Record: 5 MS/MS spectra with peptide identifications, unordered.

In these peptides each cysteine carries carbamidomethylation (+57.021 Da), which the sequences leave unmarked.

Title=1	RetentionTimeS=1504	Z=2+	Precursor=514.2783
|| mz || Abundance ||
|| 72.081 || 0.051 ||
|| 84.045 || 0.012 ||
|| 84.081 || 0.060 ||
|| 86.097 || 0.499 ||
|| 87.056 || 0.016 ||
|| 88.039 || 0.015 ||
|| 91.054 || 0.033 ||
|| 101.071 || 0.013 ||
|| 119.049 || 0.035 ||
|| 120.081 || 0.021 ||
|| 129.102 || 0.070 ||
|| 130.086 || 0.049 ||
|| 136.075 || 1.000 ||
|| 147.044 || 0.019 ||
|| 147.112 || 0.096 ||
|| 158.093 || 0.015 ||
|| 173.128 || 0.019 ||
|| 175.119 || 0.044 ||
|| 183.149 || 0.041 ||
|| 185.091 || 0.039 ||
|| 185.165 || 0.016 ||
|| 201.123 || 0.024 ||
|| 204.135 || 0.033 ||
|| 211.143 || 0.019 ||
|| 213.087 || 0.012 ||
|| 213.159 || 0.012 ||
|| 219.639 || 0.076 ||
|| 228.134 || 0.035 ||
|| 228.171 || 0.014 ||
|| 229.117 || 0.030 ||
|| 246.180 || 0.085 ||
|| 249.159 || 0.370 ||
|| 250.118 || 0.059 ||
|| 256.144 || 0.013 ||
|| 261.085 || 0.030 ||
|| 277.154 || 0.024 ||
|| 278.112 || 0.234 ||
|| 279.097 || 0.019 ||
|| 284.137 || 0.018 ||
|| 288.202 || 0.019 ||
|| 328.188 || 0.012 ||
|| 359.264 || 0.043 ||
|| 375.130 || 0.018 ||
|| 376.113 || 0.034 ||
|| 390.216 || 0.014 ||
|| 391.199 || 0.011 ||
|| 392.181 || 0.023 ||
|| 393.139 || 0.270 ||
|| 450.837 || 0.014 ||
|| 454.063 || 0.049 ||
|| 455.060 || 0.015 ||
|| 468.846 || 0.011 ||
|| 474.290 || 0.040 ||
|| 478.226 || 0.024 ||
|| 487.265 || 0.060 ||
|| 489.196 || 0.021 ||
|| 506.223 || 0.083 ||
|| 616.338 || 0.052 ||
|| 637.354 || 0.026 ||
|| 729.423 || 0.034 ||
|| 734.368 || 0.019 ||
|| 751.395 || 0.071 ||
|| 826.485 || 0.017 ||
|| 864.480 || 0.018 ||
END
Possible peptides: {"YINYDIVK": "firm"}
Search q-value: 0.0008; Source protein: Cullin-1, putative (PF3D7_0811000, Q8IAU5); Taxon: Plasmodium falciparum; Measured neutral mass: 1026.542 Da
Fragment ions: Imm-Y at 136.075; Imm-L/I at 86.097; a2 at 249.159; internal NYD at 393.139; internal NY at 278.112; y1 at 147.112; y2 at 246.180; internal INYD at 506.223; y6 at 751.395; y1-H2O at 129.102; Imm-K-NH3 at 84.081; internal NY-CO at 250.118; Imm-V at 72.081; y1-NH3 at 130.086; y3 at 359.264; y4 at 474.290; internal IN at 228.134; internal DI at 229.117; y5 at 637.354; internal DI-CO at 201.123; b2 at 277.154; internal YDI at 392.181; internal YD at 279.097; y6-NH3 at 734.368; y7 at 864.480; internal IV-CO at 185.165; Imm-N at 87.056; Imm-D at 88.039; y2-H2O at 228.171; internal DIV at 328.188; internal IV at 213.159; b3 at 391.199

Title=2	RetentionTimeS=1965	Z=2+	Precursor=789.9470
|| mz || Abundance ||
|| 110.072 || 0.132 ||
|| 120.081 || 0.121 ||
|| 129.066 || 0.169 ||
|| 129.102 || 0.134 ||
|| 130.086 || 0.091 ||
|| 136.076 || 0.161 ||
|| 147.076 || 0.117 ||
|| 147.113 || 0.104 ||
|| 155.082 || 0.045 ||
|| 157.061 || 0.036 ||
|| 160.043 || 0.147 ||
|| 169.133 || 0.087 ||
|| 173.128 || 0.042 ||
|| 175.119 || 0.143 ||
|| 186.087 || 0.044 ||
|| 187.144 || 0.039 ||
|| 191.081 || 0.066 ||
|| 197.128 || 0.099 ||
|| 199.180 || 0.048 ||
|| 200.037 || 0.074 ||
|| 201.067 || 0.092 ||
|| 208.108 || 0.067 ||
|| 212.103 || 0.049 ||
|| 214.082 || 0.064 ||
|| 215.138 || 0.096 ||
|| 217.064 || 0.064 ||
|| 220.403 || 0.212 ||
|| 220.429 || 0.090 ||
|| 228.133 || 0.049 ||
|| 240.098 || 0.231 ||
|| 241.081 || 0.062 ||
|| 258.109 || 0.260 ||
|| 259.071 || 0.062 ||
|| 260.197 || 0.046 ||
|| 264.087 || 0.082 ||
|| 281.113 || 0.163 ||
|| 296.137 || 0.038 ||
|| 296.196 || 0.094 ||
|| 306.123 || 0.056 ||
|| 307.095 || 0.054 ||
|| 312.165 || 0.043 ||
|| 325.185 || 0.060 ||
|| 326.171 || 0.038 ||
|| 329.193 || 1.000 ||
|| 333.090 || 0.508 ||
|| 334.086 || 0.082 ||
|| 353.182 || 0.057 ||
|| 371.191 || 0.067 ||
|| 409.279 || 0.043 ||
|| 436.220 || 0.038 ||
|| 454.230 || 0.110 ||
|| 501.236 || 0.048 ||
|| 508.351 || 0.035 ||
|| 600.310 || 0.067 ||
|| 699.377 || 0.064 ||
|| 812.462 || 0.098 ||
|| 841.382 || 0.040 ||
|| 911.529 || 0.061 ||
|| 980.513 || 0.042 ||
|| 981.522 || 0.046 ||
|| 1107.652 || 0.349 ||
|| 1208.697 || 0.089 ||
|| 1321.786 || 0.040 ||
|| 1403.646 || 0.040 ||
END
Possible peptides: {"EQITPVVLVVGDPGR": "firm"}
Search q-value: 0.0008; Source protein: Purine nucleoside phosphorylase (PNP, Q8I3X4); Taxon: Plasmodium falciparum; Measured neutral mass: 1577.879 Da
Fragment ions: y3 at 329.193; y11 at 1107.652; b2 at 258.109; b2-H2O at 240.098; y1 at 175.119; b4-H2O at 454.230; internal PV at 197.128; y8 at 812.462; internal IT at 215.138; internal PVV at 296.196; y12 at 1208.697; internal PV-CO at 169.133; b3 at 371.191; y6 at 600.310; y7 at 699.377; b2-NH3 at 241.081; y9 at 911.529; b3-H2O at 353.182; y5 at 501.236; internal PG at 155.082; y3-NH3 at 312.165; internal PVVL at 409.279; y13 at 1321.786; internal IT-CO at 187.144; internal PVVLV at 508.351

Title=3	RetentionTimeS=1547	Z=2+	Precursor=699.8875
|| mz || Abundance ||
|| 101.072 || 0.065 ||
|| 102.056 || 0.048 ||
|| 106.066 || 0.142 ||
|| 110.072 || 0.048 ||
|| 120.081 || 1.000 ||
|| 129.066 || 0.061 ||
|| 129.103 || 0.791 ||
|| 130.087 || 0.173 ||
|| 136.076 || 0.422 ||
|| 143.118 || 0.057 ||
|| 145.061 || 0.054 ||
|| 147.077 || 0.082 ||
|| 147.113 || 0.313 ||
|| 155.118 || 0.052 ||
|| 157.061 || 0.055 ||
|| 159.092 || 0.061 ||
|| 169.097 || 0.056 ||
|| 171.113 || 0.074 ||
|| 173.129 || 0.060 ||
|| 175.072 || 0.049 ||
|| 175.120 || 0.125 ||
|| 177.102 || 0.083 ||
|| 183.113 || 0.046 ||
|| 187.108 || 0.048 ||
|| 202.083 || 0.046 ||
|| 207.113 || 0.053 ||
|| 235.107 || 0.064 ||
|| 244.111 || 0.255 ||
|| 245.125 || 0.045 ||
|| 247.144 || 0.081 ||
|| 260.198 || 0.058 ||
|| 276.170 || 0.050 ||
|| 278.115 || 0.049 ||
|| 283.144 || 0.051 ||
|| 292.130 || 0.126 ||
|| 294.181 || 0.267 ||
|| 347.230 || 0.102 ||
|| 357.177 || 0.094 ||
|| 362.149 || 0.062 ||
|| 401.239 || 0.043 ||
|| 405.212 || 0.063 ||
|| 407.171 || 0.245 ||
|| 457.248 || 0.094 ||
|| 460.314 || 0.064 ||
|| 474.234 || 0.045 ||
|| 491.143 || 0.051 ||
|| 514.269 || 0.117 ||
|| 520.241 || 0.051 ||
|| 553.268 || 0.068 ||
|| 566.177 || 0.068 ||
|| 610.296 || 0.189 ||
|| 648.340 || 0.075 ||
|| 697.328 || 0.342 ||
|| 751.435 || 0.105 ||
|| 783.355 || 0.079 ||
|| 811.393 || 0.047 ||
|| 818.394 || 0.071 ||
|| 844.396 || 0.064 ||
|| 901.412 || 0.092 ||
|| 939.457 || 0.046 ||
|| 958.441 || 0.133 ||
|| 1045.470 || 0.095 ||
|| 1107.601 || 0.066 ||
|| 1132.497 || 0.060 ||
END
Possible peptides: {"KYNEIYQLSIK": "firm"}
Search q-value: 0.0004; Source protein: phosphatidylinositol 3-kinase (PF3D7_0515300, Q8I3V5); Taxon: Plasmodium falciparum; Measured neutral mass: 1397.760 Da
Fragment ions: y1-H2O at 129.103; Imm-Y at 136.076; y1 at 147.113; y1-NH3 at 130.087; y6 at 751.435; y3 at 347.230; b5 at 648.340; y9 at 1107.601; Imm-Q at 101.072; y4 at 460.314; y2 at 260.198; Imm-E at 102.056; b6 at 811.393; b7 at 939.457

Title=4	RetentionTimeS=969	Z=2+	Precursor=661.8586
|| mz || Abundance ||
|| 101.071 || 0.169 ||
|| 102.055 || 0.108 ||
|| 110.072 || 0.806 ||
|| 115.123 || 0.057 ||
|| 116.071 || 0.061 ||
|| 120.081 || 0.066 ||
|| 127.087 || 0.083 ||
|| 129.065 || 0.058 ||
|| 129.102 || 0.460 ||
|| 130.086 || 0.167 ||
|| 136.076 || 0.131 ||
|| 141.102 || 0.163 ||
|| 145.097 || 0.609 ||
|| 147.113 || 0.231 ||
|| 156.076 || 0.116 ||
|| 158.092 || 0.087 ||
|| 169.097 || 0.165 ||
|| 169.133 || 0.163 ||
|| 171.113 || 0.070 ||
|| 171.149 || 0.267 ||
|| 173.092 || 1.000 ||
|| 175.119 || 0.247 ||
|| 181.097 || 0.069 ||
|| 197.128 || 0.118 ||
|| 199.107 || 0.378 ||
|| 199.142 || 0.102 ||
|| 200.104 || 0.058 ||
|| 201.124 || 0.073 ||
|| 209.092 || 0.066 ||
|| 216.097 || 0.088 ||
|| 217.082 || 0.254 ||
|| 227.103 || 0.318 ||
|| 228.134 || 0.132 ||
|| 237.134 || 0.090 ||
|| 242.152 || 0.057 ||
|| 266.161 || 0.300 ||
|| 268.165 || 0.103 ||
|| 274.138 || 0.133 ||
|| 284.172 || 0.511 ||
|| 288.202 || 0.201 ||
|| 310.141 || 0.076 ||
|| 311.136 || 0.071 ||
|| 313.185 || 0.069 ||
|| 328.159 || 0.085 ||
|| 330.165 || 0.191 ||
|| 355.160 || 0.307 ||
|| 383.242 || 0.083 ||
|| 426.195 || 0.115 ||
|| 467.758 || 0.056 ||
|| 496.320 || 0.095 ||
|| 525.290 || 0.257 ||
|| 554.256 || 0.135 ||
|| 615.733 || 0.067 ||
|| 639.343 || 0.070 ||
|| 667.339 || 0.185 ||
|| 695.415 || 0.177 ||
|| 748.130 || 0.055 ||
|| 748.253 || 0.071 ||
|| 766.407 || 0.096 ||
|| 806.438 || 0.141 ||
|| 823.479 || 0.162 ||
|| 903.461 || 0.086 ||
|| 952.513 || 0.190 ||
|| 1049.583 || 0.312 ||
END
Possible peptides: {"TATPEQAQLVHK": "firm"}
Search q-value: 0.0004; Source protein: Triosephosphate isomerase (TPI, Q7KQM0); Taxon: Plasmodium falciparum; Measured neutral mass: 1321.703 Da
Fragment ions: b2 at 173.092; Imm-H at 110.072; a2 at 145.097; y2 at 284.172; y1-H2O at 129.102; internal TP at 199.107; internal PE at 227.103; y9 at 1049.583; internal PEQ at 355.160; y2-H2O at 266.161; y9 2+ at 525.290; y1 at 147.113; y8 at 952.513; internal PEQAQL at 667.339; y6 at 695.415; Imm-Q at 101.071; y1-NH3 at 130.086; y7 at 823.479; y7-NH3 at 806.438; internal PEQAQ at 554.256; b3 at 274.138; internal PEQA at 426.195; Imm-E at 102.055; y4 at 496.320; internal VH at 237.134; internal QAQ at 328.159; y3 at 383.242; internal TP-CO at 171.113; internal TP-H2O at 181.097; internal AQL at 313.185; internal PE-H2O at 209.092; internal QA at 200.104; internal QL at 242.152; y8-H2O 2+ at 467.758

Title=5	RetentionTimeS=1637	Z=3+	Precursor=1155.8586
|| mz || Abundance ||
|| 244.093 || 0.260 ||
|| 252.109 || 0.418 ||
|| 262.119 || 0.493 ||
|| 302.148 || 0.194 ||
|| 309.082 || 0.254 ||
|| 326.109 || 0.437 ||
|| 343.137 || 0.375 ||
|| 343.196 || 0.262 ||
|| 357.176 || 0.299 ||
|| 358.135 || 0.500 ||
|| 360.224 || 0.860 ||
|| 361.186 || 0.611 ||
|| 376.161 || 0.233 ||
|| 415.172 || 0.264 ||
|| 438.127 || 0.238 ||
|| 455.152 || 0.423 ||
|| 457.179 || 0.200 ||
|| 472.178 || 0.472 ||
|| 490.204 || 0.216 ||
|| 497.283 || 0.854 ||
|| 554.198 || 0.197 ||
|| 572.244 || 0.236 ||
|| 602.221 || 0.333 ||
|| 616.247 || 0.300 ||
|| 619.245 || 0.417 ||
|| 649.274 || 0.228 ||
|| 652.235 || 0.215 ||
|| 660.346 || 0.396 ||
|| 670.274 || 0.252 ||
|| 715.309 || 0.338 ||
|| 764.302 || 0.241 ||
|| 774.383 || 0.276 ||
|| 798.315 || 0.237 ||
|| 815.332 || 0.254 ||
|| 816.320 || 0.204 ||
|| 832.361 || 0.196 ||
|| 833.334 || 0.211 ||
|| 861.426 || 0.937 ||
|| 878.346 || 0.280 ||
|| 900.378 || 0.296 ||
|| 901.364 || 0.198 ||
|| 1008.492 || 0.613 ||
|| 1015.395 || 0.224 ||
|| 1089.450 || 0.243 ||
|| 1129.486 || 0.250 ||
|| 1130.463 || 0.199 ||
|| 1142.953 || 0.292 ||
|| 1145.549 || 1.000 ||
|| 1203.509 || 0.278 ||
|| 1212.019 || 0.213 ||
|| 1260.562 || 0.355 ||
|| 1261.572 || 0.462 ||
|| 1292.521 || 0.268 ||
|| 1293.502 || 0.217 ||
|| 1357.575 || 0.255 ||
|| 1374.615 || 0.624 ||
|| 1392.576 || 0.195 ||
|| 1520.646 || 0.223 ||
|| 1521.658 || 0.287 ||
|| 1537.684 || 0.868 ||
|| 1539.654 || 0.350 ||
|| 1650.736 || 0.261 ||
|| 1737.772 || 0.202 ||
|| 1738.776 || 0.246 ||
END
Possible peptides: {"NVFNNNEIVNNNNNNSIYNDHFSNYHNVK": "firm"}
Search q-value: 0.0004; Source protein: Cullin-1, putative (PF3D7_0811000, Q8IAU5); Taxon: Plasmodium falciparum; Measured neutral mass: 3464.554 Da
Fragment ions: y9 at 1145.549; y7 at 861.426; y12 at 1537.684; y3 at 360.224; y4 at 497.283; y11 at 1374.615; y8 at 1008.492; b3 at 361.186; internal NNE at 358.135; internal FN at 262.119; internal NNNE at 472.178; y10 iso1 at 1261.572; internal HN at 252.109; y5 at 660.346; internal NNN at 343.137; y10 at 1260.562; internal NEI at 357.176; y12-NH3 iso1 at 1521.658; y6 at 774.383; internal NYH at 415.172; y3-NH3 at 343.196; internal NE at 244.093; y11-NH3 at 1357.575; b7-NH3 at 815.332; y14 iso1 at 1738.776; b5-NH3 at 572.244; internal FNN at 376.161; y12-NH3 at 1520.646; internal FNNN at 490.204; y14 at 1737.772; internal NNNN at 457.179; b7 at 832.361

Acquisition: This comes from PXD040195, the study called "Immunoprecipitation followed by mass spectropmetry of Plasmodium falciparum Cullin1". Species sampled: Plasmodium falciparum 3D7. Cleavage enzyme: trypsin. Spectra from Q Exactive HF, fragmentation method HCD.